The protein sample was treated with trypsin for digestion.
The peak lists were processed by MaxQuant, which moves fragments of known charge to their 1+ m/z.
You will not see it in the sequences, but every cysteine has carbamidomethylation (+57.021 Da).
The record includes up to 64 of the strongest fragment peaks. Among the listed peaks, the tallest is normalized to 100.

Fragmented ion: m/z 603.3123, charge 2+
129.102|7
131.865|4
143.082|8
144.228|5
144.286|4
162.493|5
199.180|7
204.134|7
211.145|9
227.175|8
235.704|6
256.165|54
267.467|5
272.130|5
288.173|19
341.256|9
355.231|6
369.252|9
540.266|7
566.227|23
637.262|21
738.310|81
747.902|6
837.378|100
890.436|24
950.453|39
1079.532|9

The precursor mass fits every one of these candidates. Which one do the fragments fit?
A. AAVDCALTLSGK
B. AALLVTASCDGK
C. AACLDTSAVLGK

B: AALLVTASCDGK. Matched b and y ion counts: 2 for A, 9 for B and 2 for C.

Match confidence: firm
Matched peaks:
m/z 129.102: y1-H2O
m/z 143.082: b2
m/z 199.180: int(LL-CO)
m/z 204.134: y2
m/z 227.175: int(LL)
m/z 256.165: b3
m/z 341.256: a4
m/z 369.252: b4
m/z 566.227: y5
m/z 637.262: y6
m/z 738.310: y7
m/z 837.378: y8
m/z 950.453: y9